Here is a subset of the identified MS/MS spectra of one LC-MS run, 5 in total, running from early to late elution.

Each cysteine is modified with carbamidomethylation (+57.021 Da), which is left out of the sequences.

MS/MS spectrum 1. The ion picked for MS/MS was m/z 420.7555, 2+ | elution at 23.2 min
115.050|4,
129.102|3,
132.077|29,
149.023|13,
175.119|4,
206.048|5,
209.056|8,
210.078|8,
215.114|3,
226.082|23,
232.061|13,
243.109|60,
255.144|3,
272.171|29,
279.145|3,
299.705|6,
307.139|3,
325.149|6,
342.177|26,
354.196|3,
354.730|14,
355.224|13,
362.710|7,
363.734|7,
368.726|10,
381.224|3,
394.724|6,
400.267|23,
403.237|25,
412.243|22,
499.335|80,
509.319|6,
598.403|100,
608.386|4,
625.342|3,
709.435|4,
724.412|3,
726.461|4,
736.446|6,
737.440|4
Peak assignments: 175.119 = y(1); 215.114 = a(2); 226.082 = b(2)-NH3; 243.109 = b(2); 255.144 = y(2)-NH3; 272.171 = y(2); 299.705 = y(5)(2+); 325.149 = b(3)-NH3; 342.177 = b(3); 355.224 = y(6)-NH3(2+); 363.734 = y(6)(2+); 400.267 = y(3); 412.243 = prec-NH3(2+); 499.335 = y(4); 598.403 = y(5); 709.435 = y(6)-NH3; 726.461 = y(6)
Suggested sequence: NQVVKPR [99%]
PTMs: none
Intensity explained: 69%
Protein's organism: Homo sapiens

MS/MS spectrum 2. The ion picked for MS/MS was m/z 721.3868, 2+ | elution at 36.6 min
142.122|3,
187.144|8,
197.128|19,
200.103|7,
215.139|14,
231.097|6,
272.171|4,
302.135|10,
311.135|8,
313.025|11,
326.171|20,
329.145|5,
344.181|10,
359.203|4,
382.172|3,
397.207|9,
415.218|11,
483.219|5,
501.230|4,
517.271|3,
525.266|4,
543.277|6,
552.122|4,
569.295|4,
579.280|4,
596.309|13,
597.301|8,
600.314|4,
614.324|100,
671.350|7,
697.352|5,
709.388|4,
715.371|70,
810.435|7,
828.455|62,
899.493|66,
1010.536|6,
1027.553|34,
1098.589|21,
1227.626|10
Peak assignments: 187.144 = a(2); 197.128 = b(2)-H2O; 200.103 = internal AQ; 215.139 = b(2); 231.097 = internal TE; 302.135 = internal TEA; 311.135 = internal EAQ-H2O; 326.171 = b(3)-H2O; 329.145 = internal EAQ; 344.181 = b(3); 359.203 = y(3); 397.207 = b(4)-H2O; 415.218 = b(4); 517.271 = y(5); 525.266 = b(5)-H2O; 543.277 = b(5); 596.309 = b(6)-H2O; 597.301 = y(6)-NH3; 709.388 = b(7)-H2O; 715.371 = y(7); 810.435 = b(8)-H2O; 899.493 = y(9); 1027.553 = y(10); 1098.589 = y(11); 1227.626 = y(12)
Suggested sequence: LTEAQALTPTGPSR [99%]
PTMs: none
Intensity explained: 63%
Protein's organism: Homo sapiens

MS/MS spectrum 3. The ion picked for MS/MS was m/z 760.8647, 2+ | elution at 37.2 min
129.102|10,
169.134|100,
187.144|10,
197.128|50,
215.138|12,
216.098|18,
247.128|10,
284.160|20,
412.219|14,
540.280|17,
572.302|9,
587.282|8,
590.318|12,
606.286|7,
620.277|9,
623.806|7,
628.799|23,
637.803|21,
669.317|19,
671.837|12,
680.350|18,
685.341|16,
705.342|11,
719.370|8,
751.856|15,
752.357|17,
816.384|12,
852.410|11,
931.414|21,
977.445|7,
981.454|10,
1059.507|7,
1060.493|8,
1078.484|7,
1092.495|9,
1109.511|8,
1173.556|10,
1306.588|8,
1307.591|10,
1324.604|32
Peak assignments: 169.134 = a(2); 187.144 = internal TL-CO; 197.128 = b(2); 215.138 = internal TL; 216.098 = internal SQ; 247.128 = y(2); 284.160 = b(3); 412.219 = b(4); 540.280 = b(5); 572.302 = y(5)-H2O; 587.282 = b(10)(2+); 590.318 = y(5); 628.799 = b(11)-H2O(2+); 637.803 = b(11)(2+); 669.317 = b(6); 685.341 = b(12)-H2O(2+); 705.342 = y(6); 751.856 = prec-H2O(2+); 752.357 = prec-NH3(2+); 816.384 = b(7); 852.410 = y(7); 931.414 = b(8); 981.454 = y(8); 1059.507 = b(9); 1092.495 = y(9)-NH3; 1109.511 = y(9); 1173.556 = b(10); 1306.588 = y(11)-H2O; 1307.591 = y(11)-NH3; 1324.604 = y(11)
Suggested sequence: PVSQQEFDKNTLD [99%]
PTMs: none
Intensity explained: 85%
Protein's organism: Homo sapiens

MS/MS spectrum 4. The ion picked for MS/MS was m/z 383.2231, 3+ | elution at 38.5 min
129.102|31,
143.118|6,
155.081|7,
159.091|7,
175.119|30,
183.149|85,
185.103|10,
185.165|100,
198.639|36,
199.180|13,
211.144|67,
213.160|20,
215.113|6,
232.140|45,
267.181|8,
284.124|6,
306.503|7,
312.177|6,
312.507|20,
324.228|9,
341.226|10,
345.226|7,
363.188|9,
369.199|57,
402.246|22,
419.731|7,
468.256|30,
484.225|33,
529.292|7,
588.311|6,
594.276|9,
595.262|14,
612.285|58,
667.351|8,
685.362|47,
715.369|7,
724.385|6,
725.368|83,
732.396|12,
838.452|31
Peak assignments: 175.119 = y(1); 183.149 = internal IP-CO; 185.103 = y(3)(2+); 185.165 = a(2); 211.144 = internal IP; 213.160 = b(2); 312.177 = y(2); 312.507 = y(8)(3+); 324.228 = internal IPL; 363.188 = y(6)(2+); 369.199 = y(3); 419.731 = y(7)(2+); 468.256 = y(8)(2+); 484.225 = y(4); 595.262 = y(5)-NH3; 612.285 = y(5); 725.368 = y(6); 838.452 = y(7)
Suggested sequence: VIPLIQN(+0.98)GHR [99%]
PTMs: deamidation on N7
Intensity explained: 68%
Protein's organism: Homo sapiens

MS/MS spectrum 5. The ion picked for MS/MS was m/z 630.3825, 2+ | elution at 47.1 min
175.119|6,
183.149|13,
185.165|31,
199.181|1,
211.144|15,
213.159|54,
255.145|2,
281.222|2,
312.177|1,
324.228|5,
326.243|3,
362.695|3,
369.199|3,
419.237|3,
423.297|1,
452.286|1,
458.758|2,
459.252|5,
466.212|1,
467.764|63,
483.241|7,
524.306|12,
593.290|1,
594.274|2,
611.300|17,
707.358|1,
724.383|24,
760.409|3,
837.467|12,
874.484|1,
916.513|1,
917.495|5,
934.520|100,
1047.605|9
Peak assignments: 175.119 = y(1); 183.149 = internal IP-CO; 185.165 = a(2); 211.144 = internal IP; 213.159 = b(2); 312.177 = y(2); 324.228 = internal IPL; 326.243 = b(3); 362.695 = y(6)(2+); 369.199 = y(3); 419.237 = y(7)(2+); 423.297 = b(4); 452.286 = internal PLIQ; 459.252 = y(8)-NH3(2+); 466.212 = y(4)-NH3; 467.764 = y(8)(2+); 483.241 = y(4); 524.306 = y(9)(2+); 594.274 = y(5)-NH3; 611.300 = y(5); 707.358 = y(6)-NH3; 724.383 = y(6); 837.467 = y(7); 917.495 = y(8)-NH3; 934.520 = y(8); 1047.605 = y(9)
Suggested sequence: LVIPLIQNGHR [99%]
PTMs: none
Intensity explained: 97%
Protein's organism: Homo sapiens

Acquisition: The sample under study is from Homo sapiens. The technique used to fragment the peptides was HCD.